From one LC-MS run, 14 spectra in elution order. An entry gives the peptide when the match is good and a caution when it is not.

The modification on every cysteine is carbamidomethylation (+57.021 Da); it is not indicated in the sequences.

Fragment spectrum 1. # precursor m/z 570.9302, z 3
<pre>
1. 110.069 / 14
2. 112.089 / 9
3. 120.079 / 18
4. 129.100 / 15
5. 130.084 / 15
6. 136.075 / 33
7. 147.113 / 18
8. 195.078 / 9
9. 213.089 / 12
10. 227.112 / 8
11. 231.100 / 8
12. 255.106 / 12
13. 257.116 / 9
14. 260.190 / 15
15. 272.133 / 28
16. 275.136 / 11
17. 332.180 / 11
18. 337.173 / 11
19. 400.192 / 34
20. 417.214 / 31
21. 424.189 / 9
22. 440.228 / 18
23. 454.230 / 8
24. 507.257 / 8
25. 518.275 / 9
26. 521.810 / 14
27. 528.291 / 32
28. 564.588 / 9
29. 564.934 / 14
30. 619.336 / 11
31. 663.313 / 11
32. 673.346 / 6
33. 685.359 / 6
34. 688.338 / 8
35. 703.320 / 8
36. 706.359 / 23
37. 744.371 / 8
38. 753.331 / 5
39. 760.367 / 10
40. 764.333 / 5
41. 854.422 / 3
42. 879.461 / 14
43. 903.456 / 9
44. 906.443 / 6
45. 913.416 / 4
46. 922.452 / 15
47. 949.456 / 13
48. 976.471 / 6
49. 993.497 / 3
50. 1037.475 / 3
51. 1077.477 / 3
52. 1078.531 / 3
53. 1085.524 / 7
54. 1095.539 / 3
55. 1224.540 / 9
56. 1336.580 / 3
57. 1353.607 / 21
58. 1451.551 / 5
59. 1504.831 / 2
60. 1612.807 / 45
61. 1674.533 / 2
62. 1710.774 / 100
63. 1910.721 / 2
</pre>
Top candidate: RDQKYS(ph)FSTEELK [confident]
Modifications: phosphorylation on S6
Molecular formula: C71H112N19O28P
Precursor mass error: +1.5 ppm
Order taken from the database: R1-D2, Y5-F7, E10-L12
What each peak is:
1710.774  prec
400.192  b3
136.075  immonium Y
528.291  b4
272.133  b2
706.359  y6
1353.607  b11-H3PO4
120.079  immonium F
147.113  y1
129.100  y1-H2O
922.452  y8-H3PO4
130.084  y1-NH3
564.934  prec-H2O(3+)
255.106  b2-NH3
337.173  b5-H2O(2+)
619.336  y5
760.367  b6-H3PO4
518.275  y4
1224.540  b10-H3PO4
454.230  b7-H3PO4(2+)
688.338  y6-H2O
1085.524  y9-H3PO4
673.346  b5-H2O
1095.539  b9-H3PO4

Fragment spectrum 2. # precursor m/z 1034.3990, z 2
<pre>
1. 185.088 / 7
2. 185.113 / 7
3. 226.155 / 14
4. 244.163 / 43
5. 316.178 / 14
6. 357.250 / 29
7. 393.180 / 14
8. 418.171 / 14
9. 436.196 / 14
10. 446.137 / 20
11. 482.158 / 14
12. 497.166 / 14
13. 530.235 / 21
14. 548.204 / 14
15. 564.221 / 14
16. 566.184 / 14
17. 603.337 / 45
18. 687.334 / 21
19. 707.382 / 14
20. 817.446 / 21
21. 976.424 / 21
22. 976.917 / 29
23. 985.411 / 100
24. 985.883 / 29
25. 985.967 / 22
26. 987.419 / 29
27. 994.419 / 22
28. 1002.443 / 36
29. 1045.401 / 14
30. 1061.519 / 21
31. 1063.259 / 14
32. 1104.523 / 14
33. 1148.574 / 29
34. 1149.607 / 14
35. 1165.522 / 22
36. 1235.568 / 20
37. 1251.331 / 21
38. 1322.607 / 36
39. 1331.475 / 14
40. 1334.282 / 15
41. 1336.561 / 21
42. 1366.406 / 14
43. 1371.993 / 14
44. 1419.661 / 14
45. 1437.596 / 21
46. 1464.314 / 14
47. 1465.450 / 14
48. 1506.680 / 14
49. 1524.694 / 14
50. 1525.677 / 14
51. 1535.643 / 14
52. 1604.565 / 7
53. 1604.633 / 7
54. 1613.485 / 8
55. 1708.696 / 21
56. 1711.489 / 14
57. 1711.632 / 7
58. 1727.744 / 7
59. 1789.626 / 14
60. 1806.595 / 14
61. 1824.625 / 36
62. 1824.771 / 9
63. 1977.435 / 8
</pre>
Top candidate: SDSSSS(ph)DSSSDEDVM(ox)VLPK [tentative]; alternatively S(ph)DSSSSDSSSDEDVM(ox)VLPK [doubtful]; alternatively SDSSS(ph)SDSSSDEDVM(ox)VLPK [doubtful]; alternatively SDSS(ph)SSDSSSDEDVM(ox)VLPK [doubtful]
These differ only in where the modification sits.
What each peak is (first sequence):
985.411  prec-H3PO4(2+)
244.163  y2
1824.625  b17
1322.607  y12
357.250  y3
817.446  y7
1061.519  y9
1251.331  b12
1235.568  y11
226.155  y2-H2O
1366.406  b13
1465.450  b14
1506.680  y14-H3PO4
1806.595  b17-H2O
1604.633  y14

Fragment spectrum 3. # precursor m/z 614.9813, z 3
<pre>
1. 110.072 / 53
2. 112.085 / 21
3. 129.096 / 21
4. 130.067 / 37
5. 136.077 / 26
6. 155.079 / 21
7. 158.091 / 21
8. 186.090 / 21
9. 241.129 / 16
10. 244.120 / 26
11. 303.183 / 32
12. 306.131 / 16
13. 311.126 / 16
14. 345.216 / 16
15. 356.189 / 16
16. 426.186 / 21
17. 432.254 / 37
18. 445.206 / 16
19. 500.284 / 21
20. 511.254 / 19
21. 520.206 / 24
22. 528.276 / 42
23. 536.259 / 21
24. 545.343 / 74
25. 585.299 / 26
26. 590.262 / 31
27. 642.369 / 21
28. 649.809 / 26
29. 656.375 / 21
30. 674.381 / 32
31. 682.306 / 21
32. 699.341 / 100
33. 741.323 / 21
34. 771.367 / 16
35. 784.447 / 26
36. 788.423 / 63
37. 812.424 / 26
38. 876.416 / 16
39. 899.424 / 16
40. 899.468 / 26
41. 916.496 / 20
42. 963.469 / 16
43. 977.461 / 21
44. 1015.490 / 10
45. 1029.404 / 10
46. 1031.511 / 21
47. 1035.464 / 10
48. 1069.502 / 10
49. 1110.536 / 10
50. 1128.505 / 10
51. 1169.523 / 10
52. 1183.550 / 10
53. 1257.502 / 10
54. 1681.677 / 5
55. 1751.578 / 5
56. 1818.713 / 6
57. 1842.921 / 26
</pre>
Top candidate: RLEEGNLDQNELSVAR [confident]
Modifications: none
Molecular formula: C75H127N25O29
Precursor mass error: -0.6 ppm
Order taken from the database: R1-E4, D8-Q9, S13-R16
What each peak is:
699.341  b6
545.343  y5
788.423  y7
528.276  b4
432.254  y4
674.381  y6
1842.921  prec
585.299  b5
812.424  b7
158.091  y1-NH3
656.375  y6-H2O
112.085  immonium R-NH3
500.284  a4
682.306  b6-NH3
1031.511  y9
511.254  b4-NH3

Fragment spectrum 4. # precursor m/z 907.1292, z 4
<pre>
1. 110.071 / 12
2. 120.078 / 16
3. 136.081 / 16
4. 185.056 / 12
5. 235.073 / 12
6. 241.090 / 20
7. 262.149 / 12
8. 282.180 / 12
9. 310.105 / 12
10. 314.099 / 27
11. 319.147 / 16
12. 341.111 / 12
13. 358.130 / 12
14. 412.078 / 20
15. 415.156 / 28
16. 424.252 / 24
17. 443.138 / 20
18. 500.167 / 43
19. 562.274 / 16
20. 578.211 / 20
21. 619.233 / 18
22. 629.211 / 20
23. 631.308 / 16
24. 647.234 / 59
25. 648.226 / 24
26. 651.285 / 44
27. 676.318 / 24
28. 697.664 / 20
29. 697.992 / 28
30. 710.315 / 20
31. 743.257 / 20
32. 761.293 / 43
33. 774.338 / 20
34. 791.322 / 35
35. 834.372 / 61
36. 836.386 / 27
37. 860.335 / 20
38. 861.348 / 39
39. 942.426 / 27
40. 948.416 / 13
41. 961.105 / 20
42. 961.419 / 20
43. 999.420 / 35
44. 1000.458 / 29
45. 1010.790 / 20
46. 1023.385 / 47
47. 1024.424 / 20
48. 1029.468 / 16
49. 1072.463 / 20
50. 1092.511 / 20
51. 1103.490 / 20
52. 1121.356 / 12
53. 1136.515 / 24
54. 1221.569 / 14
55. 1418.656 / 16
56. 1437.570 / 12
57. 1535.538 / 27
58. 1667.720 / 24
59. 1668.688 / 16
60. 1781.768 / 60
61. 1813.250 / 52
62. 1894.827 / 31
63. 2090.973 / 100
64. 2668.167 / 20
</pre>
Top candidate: S(ph)DEEGFGGVYGQNDPVLNPGTEM(ox)HPNHPEYDK [fairly confident]
Modifications: phosphorylation on S1 and oxidation on M23
Molecular formula: C152H218N41O59PS
Precursor mass error: +2.8 ppm
Order taken from the database: S1-E3, E4-F6, G7-V9, Y10-N13, P15-V16, P19-M23, H24-K32
What each peak is:
2090.973  y18
834.372  y14(2+)
1781.768  y15
647.234  b6-H3PO4
1813.250  prec(2+)
500.167  b5-H3PO4
1894.827  y16
415.156  int(GQND)
1535.538  b14
314.099  b3-H3PO4
1136.515  y9
1667.720  y14
860.335  b9-H3PO4
412.078  b3
443.138  b4-H3PO4
697.664  y18(3+)
961.105  y26(3+)
1103.490  y19(2+)
2668.167  y23
120.078  immonium F
1437.570  b14-H3PO4
110.071  immonium H
185.056  b2-H3PO4

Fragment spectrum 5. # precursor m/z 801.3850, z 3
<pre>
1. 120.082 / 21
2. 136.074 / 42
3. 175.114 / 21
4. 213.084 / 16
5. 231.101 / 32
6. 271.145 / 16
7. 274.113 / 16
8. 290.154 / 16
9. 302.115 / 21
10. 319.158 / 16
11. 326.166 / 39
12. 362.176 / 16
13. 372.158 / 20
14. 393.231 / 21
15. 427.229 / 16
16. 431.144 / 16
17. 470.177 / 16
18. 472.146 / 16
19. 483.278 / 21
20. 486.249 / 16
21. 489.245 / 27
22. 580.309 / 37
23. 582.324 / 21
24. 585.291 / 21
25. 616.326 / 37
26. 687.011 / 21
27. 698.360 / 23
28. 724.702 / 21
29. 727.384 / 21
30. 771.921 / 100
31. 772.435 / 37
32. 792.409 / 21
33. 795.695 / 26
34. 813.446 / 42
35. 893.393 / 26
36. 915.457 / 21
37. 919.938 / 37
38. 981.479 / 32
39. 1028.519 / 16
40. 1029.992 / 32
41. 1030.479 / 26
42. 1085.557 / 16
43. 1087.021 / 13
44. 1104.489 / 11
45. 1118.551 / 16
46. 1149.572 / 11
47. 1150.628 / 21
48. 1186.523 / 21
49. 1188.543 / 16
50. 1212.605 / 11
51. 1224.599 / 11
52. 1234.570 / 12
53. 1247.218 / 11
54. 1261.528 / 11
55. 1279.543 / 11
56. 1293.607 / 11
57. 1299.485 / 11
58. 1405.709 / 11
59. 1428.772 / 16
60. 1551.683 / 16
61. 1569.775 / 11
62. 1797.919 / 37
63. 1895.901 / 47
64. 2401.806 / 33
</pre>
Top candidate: ETLYGDT(ph)PTIIARPNATDAFR [fairly confident]
Modifications: phosphorylation on T7
Molecular formula: C102H161N28O37P
Precursor mass error: +0.7 ppm
Order taken from the database: E1-T2, D6-T7, P8-I10, A12-D18, A19-R21
What each peak is:
771.921  y14(2+)
1895.901  y17
136.074  immonium Y
813.446  y15-H3PO4(2+)
326.166  b3-H2O
1797.919  y17-H3PO4
616.326  y11(2+)
919.938  y16(2+)
1029.992  y18(2+)
231.101  b2
795.695  prec-NH3(3+)
120.082  immonium F
393.231  y3
213.084  b2-H2O
1118.551  y10
1428.772  y13-NH3

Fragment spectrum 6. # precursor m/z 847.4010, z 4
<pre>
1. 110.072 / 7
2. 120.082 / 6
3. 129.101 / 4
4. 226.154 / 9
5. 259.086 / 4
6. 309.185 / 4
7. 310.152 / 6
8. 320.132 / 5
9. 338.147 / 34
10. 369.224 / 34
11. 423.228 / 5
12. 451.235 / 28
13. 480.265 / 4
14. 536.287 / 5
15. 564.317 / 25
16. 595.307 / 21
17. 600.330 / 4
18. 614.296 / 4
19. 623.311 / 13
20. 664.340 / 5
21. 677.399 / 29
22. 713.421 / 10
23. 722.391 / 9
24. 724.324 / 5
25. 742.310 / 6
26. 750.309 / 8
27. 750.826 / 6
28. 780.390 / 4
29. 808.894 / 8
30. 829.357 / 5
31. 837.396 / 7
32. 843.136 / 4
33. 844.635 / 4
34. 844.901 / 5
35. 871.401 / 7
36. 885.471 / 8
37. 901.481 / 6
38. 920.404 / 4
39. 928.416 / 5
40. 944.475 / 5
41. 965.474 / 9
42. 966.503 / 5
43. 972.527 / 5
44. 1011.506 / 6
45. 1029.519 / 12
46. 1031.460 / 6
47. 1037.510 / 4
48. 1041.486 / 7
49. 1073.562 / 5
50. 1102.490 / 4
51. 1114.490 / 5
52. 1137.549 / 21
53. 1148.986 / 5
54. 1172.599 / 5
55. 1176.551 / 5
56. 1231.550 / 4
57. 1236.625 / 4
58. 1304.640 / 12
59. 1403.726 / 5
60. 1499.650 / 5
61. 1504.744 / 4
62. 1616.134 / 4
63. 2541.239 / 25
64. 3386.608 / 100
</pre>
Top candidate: (ac)-ASHIILPKEEEEEGLAVAVEADHDS(ph)PEPPR [fairly confident]
Modifications: acetylation on the N-terminus and phosphorylation on S25
Molecular formula: C143H225N38O55P
Precursor mass error: +1.0 ppm
Order taken from the database: A1-H3, P7-E13, G14-V17, A18-E27, P28-R30
What each peak is:
369.224  y3
338.147  b3
677.399  b6
451.235  b4
564.317  b5
1304.640  b24-NH3(2+)
750.309  y13(2+)
110.072  immonium H
1031.460  y9-H3PO4
310.152  a3
320.132  b3-H2O
664.340  y6-H3PO4
944.475  b17(2+)
1102.490  y10-H3PO4
920.404  y17(2+)
480.265  y4-H2O
1231.550  y11-H3PO4
843.136  prec-NH3(4+)

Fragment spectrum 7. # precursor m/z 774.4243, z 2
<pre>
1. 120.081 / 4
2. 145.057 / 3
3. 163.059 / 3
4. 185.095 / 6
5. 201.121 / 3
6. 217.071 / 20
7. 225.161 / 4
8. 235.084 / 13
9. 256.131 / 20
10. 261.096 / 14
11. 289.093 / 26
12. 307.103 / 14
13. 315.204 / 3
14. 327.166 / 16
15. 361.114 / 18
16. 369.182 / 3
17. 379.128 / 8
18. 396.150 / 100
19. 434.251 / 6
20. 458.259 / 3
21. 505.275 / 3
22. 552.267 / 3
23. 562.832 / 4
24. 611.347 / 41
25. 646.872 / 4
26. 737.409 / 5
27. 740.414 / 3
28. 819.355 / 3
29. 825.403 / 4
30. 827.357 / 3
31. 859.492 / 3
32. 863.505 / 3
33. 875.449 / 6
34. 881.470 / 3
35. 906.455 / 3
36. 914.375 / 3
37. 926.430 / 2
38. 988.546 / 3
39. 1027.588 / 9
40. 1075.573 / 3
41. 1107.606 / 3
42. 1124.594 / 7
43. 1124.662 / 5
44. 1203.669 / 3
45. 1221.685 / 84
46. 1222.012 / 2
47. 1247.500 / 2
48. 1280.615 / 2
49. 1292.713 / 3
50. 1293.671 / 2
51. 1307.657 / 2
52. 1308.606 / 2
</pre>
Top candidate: (ac)-AAAAPPPAAALEQLSK [fairly confident]
Modifications: acetylation on the N-terminus
Molecular formula: C69H114N18O22
Precursor mass error: -0.9 ppm
Order taken from the database: A1-A2, P7-A8, A9-K16
What each peak is:
1221.685  y12
611.347  y12(2+)
256.131  b3
327.166  b4
1027.588  y10
185.095  b2
646.872  y13(2+)
458.259  y4-NH3
859.492  y8
1292.713  y13
1107.606  y11-NH3
1203.669  y12-H2O

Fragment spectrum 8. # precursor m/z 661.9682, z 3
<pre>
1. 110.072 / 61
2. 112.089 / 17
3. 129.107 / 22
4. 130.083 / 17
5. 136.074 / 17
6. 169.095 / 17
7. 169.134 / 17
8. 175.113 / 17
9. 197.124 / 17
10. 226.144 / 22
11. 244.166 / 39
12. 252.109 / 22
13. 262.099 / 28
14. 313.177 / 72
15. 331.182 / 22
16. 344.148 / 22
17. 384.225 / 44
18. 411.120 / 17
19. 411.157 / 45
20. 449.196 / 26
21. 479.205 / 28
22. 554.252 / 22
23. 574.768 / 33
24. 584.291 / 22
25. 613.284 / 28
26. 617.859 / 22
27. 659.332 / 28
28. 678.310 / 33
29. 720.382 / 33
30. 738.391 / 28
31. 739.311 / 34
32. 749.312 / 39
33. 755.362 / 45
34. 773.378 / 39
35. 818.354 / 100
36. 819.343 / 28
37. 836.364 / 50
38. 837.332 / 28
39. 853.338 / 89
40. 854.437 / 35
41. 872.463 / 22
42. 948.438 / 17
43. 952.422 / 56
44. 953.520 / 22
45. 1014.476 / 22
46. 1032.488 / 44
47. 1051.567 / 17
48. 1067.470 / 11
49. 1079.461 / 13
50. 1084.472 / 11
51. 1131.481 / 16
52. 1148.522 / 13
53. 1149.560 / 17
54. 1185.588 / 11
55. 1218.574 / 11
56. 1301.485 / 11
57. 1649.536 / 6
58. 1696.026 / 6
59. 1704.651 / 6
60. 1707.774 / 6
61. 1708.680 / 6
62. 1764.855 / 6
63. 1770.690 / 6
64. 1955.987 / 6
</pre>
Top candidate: SRS(ph)PVAASPVVNGEAAS(ph)PK [doubtful]; alternatively S(ph)RSPVAASPVVNGEAAS(ph)PK [doubtful]; alternatively SRSPVAAS(ph)PVVNGEAAS(ph)PK [doubtful]
These differ only in where the modification sits.
What each peak is (first sequence):
818.354  b8-H2O
853.338  y8
952.422  y9
836.364  b8
411.157  y3
755.362  y8-H3PO4
384.225  y4-H3PO4
1032.488  b10
244.166  y2
854.437  y9-H3PO4
739.311  y7
678.310  b6
574.768  y11(2+)
738.391  b8-H3PO4
819.343  b8-NH3
953.520  y10-H3PO4
1014.476  b10-H2O
1148.522  y11

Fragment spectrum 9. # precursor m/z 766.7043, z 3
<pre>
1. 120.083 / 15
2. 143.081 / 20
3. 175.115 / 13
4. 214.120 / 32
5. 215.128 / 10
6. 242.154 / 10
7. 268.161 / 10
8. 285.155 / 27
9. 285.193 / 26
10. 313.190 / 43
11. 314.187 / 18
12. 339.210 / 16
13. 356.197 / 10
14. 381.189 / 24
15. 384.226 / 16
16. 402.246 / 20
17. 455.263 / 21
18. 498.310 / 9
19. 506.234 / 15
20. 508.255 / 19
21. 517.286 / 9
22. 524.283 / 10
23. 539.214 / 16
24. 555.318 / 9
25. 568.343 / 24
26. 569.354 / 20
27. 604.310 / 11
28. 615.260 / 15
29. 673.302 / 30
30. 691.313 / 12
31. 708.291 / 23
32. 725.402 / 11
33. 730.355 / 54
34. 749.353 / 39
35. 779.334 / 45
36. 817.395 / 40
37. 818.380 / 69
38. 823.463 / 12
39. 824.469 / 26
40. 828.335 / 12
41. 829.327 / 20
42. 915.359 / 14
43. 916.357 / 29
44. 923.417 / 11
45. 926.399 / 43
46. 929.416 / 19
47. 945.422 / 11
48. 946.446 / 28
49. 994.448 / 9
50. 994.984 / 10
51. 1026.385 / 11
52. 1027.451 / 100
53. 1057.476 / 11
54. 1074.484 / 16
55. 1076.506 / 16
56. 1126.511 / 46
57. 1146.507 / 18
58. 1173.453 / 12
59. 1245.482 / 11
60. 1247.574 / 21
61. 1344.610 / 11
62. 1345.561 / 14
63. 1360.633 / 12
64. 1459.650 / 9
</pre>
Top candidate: AAAVAALSSVLTAEQSGS(ph)SDNLR [fairly confident]; alternatively AAAVAALSSVLTAEQSGSS(ph)DNLR [doubtful]
These differ only in where the modification sits.
Modifications: phosphorylation on S18
Molecular formula: C91H157N28O39P
Precursor mass error: +0.5 ppm
Order taken from the database: S8-Q15, G17-S18, S19-D20, N21-R23
What each peak is (first sequence):
730.355  y7-H3PO4
313.190  b4
817.395  y8-H3PO4
214.120  b3
285.193  a4
568.343  b7
455.263  b6
143.081  b2
402.246  y3
384.226  b5
1074.484  y10-H3PO4
915.359  y8
828.335  y7
823.463  b10-H2O
604.310  y5
1026.385  y9-NH3
945.422  y9-H3PO4

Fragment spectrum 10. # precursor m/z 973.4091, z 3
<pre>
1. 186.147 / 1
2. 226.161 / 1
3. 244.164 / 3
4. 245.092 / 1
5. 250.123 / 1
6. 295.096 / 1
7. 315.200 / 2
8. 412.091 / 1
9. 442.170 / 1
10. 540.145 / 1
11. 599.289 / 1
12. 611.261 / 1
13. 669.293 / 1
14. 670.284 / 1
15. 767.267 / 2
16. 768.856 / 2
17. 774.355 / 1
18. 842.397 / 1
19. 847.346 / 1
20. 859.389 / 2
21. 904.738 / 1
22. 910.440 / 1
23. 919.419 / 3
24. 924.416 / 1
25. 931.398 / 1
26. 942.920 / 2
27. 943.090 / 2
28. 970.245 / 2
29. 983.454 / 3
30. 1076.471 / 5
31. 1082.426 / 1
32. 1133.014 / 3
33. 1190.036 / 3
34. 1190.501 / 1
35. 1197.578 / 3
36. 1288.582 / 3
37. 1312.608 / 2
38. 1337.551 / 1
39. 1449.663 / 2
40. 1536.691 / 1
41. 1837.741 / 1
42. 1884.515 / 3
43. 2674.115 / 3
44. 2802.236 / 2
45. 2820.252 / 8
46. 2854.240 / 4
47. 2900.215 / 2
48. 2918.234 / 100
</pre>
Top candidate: M(ox)PS(ph)QNIADESNVSHDSHEETAVEAPK [fairly confident]
Modifications: oxidation on M1 and phosphorylation on S3
Molecular formula: C115H181N34O51PS
Precursor mass error: -0.6 ppm
Order taken from the database: M1-P2, A7-D8, E9-V12, S16-E23, P25-K26
What each peak is:
1076.471  y20(2+)
1288.582  y24-H3PO4(2+)
1197.578  y11
983.454  y18(2+)
1133.014  y21(2+)
1190.036  y22(2+)
244.164  y2
2674.115  y24
767.267  b6
768.856  y14(2+)
1449.663  y13
1312.608  y12
315.200  y3
245.092  b2
412.091  b3
442.170  b4-H3PO4
540.145  b4
669.293  b6-H3PO4
1337.551  y24(2+)
1536.691  y14
599.289  y11(2+)

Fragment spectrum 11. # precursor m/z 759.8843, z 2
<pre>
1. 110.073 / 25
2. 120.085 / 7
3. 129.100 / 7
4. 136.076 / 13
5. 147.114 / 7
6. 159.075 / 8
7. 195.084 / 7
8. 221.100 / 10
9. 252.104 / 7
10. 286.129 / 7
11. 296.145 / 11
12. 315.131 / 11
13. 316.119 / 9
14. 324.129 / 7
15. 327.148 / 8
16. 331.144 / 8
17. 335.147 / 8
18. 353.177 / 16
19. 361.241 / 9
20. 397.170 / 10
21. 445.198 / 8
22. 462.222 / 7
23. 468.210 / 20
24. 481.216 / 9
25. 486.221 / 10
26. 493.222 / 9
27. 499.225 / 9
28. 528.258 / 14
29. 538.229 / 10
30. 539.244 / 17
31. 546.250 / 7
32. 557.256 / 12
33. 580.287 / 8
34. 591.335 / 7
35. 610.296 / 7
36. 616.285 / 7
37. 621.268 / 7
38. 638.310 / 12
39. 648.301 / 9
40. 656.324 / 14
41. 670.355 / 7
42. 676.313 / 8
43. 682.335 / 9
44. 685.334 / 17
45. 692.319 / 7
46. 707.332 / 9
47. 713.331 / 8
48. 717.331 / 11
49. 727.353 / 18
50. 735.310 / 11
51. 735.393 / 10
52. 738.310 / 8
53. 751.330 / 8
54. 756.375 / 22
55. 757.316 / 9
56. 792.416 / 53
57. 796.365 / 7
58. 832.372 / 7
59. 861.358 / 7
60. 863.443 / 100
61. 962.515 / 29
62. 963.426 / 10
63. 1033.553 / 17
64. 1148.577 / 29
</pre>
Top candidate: ELQDAVAGGSTETIK [confident]
Modifications: none
Molecular formula: C63H107N17O26
Precursor mass error: -2.2 ppm
Order taken from the database: E1-Q3, G9-S10, T11-E12, T13-I14
What each peak is:
863.443  y9
792.416  y8
1148.577  y12
962.515  y10
468.210  b4-H2O
727.353  b7
539.244  b5-H2O
1033.553  y11
353.177  b3-H2O
656.324  b6
557.256  b5
638.310  b6-H2O
315.131  int(QDA)
735.393  y7
486.221  b4
361.241  y3
591.335  y5
147.114  y1

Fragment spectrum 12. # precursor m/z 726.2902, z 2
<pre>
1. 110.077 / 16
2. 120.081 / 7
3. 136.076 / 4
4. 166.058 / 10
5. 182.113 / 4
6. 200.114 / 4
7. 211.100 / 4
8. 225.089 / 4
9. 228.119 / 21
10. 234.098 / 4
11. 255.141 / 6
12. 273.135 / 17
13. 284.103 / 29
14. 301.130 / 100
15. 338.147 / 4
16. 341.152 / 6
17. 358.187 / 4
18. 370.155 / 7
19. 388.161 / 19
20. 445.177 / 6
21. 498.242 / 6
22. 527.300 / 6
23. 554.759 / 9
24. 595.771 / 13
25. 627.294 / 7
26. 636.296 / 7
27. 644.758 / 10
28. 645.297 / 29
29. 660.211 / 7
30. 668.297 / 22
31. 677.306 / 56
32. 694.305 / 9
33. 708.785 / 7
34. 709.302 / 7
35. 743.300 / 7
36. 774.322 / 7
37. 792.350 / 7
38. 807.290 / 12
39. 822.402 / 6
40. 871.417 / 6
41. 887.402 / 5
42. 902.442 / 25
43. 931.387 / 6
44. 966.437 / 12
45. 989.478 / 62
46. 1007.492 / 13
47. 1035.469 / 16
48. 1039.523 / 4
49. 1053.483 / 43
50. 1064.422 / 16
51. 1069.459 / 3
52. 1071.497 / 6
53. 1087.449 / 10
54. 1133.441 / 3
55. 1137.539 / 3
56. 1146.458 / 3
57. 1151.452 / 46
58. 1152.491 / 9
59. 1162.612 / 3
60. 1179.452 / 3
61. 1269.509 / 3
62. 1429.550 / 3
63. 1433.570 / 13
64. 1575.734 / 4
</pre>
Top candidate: YHSGSLFGM(ox)NS(ph)R [confident]
Modifications: oxidation on M9 and phosphorylation on S11
Molecular formula: C58H87N18O22PS
Precursor mass error: -2.9 ppm
Order taken from the database: S5-L6, G8-R12
What each peak is:
301.130  b2
677.306  prec-H3PO4(2+)
1151.452  y10
1053.483  y10-H3PO4
645.297  b6
388.161  b3
273.135  a2
1064.422  y9
595.771  y11-H3PO4(2+)
966.437  y9-H3PO4
807.290  y6
644.758  y11(2+)
1087.449  y10-CH4SO
660.211  y5
627.294  b6-H2O
120.081  immonium F
370.155  b3-H2O
709.302  y6-H3PO4
445.177  b4
136.076  immonium Y
358.187  y3-H3PO4
1133.441  y10-H2O

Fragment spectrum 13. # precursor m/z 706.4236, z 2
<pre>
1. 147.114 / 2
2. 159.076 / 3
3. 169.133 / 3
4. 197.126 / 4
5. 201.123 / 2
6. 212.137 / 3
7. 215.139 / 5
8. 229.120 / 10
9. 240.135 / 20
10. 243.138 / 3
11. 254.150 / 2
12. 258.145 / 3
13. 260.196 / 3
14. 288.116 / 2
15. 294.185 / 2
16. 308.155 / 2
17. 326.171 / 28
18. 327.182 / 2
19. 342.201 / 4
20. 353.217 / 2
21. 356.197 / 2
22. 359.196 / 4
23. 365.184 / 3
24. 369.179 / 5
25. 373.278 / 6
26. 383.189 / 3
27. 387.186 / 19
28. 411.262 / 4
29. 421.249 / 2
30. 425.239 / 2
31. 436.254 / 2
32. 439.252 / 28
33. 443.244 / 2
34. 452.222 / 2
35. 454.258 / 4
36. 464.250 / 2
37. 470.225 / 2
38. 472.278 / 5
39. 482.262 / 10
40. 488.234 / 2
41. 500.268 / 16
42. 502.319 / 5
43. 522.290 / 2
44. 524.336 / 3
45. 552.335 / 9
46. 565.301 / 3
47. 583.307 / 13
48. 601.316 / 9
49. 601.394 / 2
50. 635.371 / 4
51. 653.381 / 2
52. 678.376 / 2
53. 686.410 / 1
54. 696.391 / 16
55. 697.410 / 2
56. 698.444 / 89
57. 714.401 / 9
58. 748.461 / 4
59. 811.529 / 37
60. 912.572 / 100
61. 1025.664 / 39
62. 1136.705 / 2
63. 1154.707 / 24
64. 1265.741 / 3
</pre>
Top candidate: GTVEITIPVELIK [confident]
Modifications: none
Molecular formula: C65H114N14O20
Precursor mass error: -0.5 ppm
Order taken from the database: G1-T2
What each peak is:
912.572  y8
698.444  y6
1025.664  y9
811.529  y7
439.252  int(IPVE)
326.171  int(PVE)
1154.707  y10
240.135  b3-H2O
387.186  b4
696.391  b7-H2O
500.268  b5
583.307  b6-H2O
229.120  int(VE)
482.262  b5-H2O
552.335  int(PVELI)
601.316  b6
714.401  b7
373.278  y3
369.179  b4-H2O
472.278  a5
215.139  int(IT)
502.319  y4
411.262  int(TIPV)
197.126  int(PV)
342.201  int(VEI)
159.076  b2
258.145  b3
1265.741  b12
260.196  y2
169.133  int(PV-CO)
1136.705  y10-H2O
697.410  prec-H2O(2+)
147.114  y1
201.123  int(TV)
601.394  y5
686.410  a7

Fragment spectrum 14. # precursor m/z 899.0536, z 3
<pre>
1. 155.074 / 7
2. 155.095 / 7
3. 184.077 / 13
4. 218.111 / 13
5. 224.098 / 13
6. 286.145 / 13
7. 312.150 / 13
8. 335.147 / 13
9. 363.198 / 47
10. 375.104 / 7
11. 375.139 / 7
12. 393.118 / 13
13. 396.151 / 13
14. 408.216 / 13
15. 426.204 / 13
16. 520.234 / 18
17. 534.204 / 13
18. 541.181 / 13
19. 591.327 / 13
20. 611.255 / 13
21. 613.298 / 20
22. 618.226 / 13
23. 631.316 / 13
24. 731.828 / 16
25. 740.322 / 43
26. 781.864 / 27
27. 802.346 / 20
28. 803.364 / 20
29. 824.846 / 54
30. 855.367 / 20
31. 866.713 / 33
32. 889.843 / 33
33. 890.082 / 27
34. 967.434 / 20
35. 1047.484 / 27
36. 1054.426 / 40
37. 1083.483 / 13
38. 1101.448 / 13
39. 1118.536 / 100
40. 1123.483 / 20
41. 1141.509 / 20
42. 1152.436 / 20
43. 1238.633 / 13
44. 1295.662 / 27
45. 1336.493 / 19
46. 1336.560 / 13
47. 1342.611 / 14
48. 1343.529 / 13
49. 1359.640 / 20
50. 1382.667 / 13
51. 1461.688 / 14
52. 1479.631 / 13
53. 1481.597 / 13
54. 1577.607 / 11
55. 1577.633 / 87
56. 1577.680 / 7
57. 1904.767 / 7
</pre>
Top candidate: GNTGM(ox)KPTPFAPSGPSSGGS(ph)GNSYSTR [fairly confident]
Modifications: oxidation on M5 and phosphorylation on S20
Molecular formula: C108H168N33O44PS
Precursor mass error: +0.3 ppm
Order taken from the database: G1-T8, P9-F10, P12-G14, P15-S16, S17-N22, S23-Y24, S25-R27
What each peak is:
1118.536  b11
1577.633  y16
824.846  y17(2+)
363.198  y3
740.322  y16-H3PO4(2+)
889.843  y18-NH3(2+)
1047.484  b10
613.298  y5
803.364  b8
967.434  y10-H3PO4
1141.509  y12-H3PO4
1152.436  y11
1359.640  b14
1336.493  y13
1342.611  b14-NH3
1479.631  y16-H3PO4

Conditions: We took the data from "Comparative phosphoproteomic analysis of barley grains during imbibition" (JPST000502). Protein cleavage by trypsin. Measured on TripleTOF 5600.